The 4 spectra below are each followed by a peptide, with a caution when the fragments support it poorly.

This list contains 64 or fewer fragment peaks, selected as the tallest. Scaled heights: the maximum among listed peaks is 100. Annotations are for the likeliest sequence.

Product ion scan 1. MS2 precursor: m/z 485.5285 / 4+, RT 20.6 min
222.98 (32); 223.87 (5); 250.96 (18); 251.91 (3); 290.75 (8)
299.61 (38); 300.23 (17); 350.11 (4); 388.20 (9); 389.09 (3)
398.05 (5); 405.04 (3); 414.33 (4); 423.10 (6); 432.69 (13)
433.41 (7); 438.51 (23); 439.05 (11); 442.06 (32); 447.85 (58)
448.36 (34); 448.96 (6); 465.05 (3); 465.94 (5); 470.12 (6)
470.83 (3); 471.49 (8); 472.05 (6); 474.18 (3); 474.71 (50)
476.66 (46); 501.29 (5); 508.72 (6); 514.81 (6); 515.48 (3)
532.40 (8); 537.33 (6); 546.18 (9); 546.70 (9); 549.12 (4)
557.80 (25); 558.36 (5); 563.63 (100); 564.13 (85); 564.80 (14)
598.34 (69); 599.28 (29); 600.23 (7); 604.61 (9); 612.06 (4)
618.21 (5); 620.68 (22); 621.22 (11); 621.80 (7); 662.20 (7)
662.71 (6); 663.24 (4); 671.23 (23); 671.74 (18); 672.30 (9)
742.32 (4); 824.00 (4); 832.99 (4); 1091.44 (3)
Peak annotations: none
Candidate sequences: no reliable match
Observed mass: 1938.085 Da

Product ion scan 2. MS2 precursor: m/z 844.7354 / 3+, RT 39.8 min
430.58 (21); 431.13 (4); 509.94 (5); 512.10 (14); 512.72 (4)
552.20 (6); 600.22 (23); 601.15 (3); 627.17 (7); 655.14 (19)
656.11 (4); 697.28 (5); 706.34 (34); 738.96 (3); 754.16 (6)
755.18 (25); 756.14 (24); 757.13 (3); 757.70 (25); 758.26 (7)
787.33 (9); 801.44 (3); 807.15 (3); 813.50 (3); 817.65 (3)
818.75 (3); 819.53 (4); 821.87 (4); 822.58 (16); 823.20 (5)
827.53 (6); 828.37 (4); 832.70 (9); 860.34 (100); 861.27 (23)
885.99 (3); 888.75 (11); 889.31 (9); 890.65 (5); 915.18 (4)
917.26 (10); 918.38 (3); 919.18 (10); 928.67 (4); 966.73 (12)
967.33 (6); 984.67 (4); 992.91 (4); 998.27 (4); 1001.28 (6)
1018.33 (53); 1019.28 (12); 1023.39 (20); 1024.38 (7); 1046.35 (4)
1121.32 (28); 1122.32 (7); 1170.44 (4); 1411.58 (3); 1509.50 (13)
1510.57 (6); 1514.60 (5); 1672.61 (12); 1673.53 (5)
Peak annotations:
m/z 430.58: y7²⁺
m/z 512.10: y8²⁺
m/z 600.22: y5
m/z 601.15: y5 13C
m/z 627.17: b6
m/z 697.28: y12-H2O²⁺
m/z 706.34: y12²⁺
m/z 755.18: b14²⁺
m/z 757.70: y13²⁺
m/z 860.34: y7
m/z 861.27: y7 13C
m/z 888.75: y15²⁺
m/z 919.18: b8
m/z 966.73: b17²⁺
m/z 1018.33: b9
m/z 1019.28: b9 13C
m/z 1023.39: y8
m/z 1024.38: y8 13C
m/z 1121.32: b10
m/z 1122.32: b10 13C
m/z 1170.44: y9
m/z 1411.58: y12
m/z 1509.50: b14
m/z 1510.57: b14 13C
m/z 1514.60: y13
m/z 1672.61: b15
m/z 1673.53: b15 13C
Candidate sequences:
  QEGQALEYVCPSGFYPYPVQTR (confidence 90%)
Organism: Homo sapiens
Observed mass: 2531.184 Da
Residues whose order the peaks leave open: Q1-L6, P11-G13, P16-Y17, P18-R22

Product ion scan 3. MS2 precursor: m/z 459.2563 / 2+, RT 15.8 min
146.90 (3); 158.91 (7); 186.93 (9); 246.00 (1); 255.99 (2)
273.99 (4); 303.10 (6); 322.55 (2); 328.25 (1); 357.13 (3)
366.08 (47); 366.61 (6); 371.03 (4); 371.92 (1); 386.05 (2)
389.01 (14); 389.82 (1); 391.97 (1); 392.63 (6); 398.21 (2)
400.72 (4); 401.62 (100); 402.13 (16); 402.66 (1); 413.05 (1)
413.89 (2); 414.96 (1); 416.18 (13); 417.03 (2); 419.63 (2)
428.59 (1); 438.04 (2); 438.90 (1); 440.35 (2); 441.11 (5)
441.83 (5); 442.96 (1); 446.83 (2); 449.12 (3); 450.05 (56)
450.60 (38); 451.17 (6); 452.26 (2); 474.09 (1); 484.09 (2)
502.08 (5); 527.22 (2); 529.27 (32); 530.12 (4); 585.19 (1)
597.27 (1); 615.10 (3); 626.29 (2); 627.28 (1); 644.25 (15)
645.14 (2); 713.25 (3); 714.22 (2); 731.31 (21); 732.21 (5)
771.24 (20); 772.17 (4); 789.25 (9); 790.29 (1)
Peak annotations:
m/z 146.90: y1
m/z 273.99: b3
m/z 303.10: y2
m/z 416.18: y3
m/z 417.03: y3 13C
m/z 450.05: p-H2O²⁺
m/z 502.08: b5
m/z 615.10: b6
m/z 644.25: y5
m/z 645.14: y5 13C
m/z 771.24: b7
m/z 772.17: b7 13C
Candidate sequences:
  SEGEVLRK (confidence 60%)
Observed mass: 916.498 Da

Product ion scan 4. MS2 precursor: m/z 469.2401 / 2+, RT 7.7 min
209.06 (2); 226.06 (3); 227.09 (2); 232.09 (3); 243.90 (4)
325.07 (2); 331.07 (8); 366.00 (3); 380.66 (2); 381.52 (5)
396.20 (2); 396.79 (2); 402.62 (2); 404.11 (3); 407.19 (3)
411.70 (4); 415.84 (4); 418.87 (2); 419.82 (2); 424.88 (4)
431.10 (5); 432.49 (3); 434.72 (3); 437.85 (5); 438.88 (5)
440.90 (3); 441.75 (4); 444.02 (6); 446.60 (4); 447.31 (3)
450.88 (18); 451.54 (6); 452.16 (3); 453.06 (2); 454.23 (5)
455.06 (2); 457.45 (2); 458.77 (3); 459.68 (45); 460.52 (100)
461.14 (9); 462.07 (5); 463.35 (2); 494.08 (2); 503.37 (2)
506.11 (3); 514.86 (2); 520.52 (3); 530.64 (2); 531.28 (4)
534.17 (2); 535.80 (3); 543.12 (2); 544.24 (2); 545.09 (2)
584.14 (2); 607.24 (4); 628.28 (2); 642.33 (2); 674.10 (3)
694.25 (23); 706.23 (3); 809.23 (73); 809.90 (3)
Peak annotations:
m/z 226.06: b2-H2O
m/z 232.09: y2
m/z 243.90: b2
m/z 331.07: y3
m/z 407.19: b3
m/z 460.52: p-H2O²⁺
m/z 461.14: b4-NH3
m/z 531.28: y5
m/z 607.24: b5
m/z 694.25: y6
m/z 706.23: b6
m/z 809.23: y7
Candidate sequences:
  KDYAEVGR (confidence 99%)
Organism: Homo sapiens
Observed mass: 936.466 Da
Residues whose order the peaks leave open: A4-E5, G7-R8

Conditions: The material is from Homo sapiens. The proteins were cleaved with trypsin. The instrument in this experiment was LTQ Orbitrap Velos. Fragment m/z values are accurate only to about 0.5.